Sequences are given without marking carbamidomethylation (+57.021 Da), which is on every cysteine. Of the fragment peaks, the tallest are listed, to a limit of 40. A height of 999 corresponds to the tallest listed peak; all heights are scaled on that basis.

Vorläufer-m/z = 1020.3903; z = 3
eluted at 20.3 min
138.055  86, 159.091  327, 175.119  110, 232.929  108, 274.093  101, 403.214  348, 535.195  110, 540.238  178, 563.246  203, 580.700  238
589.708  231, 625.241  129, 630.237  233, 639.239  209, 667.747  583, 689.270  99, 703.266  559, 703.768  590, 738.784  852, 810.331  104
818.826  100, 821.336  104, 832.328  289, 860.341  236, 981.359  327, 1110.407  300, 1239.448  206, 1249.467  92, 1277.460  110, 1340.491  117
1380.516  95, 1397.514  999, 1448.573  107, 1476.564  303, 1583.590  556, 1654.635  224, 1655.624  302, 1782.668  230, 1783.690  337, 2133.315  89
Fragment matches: 175.119 is y1, 403.214 is y3, 563.246 is y4, 821.336 is y6, 981.359 is y7, 1110.407 is y8, 1239.448 is y9, 1340.491 is y10, 1397.514 is y11, 1583.590 is y12, 1654.635 is y13, 1782.668 is y15, 540.238 is b4, 589.708 is b9^2, 1277.460 is b10, 639.239 is b10^2, 667.747 is b11^2, 703.266 is b12^2, 1476.564 is b13, 738.784 is b13^2, 860.341 is b15^2, 818.826 is y13-18^2, 580.700 is b9-18^2, 630.237 is b10-18^2, 1249.467 is a10, 1448.573 is a13, 159.091 is imm(W), 703.768 is b12^2 13C
ID: HRMDACCCSVGAAWGTEECEECPMR
Posterior probability: 99%
Mods: only the fixed ones
Molecular formula: C118H183N39O43S7
Monoisotopic mass: 3058.1377 Da
Precursor mass error: +3.7 ppm
Cleavages seen: 15 of 24
From protein: Fibrillin-1 (FBN1, P35555)
Organism: Homo sapiens
Residues whose order the peaks leave open: H1-D4, A5-S9, P23-M24

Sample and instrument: Sample organism: Homo sapiens. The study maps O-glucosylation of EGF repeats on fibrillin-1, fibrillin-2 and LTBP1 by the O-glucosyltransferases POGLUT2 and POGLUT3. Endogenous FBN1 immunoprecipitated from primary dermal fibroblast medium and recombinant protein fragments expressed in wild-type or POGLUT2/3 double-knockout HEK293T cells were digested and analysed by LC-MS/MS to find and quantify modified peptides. Conditions of this sample: strain: HEK293T; material: recombinant protein purified from conditioned medium; genotype: POGLUT2 and POGLUT3 double knockout; protein: FBN1 N-terminal fragment. Protease for the digest: trypsin. Instrument: Q Exactive, HCD.